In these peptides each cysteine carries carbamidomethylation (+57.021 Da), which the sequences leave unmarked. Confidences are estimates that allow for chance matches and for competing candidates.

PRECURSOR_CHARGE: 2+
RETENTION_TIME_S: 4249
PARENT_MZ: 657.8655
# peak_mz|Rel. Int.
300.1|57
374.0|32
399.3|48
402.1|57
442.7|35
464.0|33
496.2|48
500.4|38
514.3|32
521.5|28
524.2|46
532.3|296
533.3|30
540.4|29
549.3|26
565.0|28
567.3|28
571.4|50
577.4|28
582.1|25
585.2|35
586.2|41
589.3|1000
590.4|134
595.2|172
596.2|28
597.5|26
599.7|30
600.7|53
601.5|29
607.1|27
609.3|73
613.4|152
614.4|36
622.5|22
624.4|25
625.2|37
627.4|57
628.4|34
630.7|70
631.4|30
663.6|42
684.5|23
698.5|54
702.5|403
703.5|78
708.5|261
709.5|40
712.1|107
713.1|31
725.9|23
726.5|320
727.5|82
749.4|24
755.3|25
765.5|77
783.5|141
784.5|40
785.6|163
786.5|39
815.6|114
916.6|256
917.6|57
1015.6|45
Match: GELVTLLGPSGSGK [0.99]
Chemical formula: C57H99N15O20
Monoisotopic mass: 1313.7191 Da
Precursor error: -2.0 ppm
Intensity explained: 69%
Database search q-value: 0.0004
Precursor neutral mass: 1313.716 Da
Order not shown by the fragments: G1-L3, P9-K14
Matched peaks: {"589.3": "y7", "702.5": "y8", "726.5": "b7", "532.3": "y6", "708.5": "b7-18", "916.6": "y10", "613.4": "b6", "783.5": "b8", "590.4": "y7 isotope", "815.6": "y9", "727.5": "b7 isotope", "703.5": "y8 isotope", "765.5": "b8-18", "917.6": "y10 isotope", "300.1": "b3", "698.5": "a7", "399.3": "b4", "1015.6": "y11", "709.5": "b7-18 isotope", "784.5": "b8 isotope", "500.4": "b5", "614.4": "b6 isotope", "514.3": "y6-18", "533.3": "y6 isotope", "684.5": "y8-18"}

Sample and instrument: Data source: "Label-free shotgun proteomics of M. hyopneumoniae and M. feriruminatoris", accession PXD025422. The study covers Mesomycoplasma hyopneumoniae 232 and Mycoplasma feriruminatoris. Sample details: strain: 232; material: cells; medium: Hayflick medium without glucose with 0.5% sodium pyruvate; time: 48 h growth. Proteins were digested with trypsin. Fragment spectra were generated by CID and measured on LTQ Orbitrap Velos. Fragment m/z values are accurate only to about 0.5.